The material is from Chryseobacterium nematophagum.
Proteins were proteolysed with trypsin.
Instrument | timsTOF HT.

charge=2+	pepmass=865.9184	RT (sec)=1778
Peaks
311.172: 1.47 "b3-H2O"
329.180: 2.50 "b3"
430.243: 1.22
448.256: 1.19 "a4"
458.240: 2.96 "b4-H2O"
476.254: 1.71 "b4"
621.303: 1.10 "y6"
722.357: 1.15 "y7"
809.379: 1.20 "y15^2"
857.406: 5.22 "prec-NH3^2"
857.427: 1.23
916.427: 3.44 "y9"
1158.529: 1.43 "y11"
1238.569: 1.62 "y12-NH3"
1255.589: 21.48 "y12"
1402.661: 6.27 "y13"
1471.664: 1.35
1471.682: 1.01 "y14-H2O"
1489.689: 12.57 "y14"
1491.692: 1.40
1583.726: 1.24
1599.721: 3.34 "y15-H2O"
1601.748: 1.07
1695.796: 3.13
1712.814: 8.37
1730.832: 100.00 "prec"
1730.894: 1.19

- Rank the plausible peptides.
  1. IQSFPNQGHTMNASAK (confidence 99%)

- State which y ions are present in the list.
  y6, y7, y9, y11, y12, y13, y14 and y15.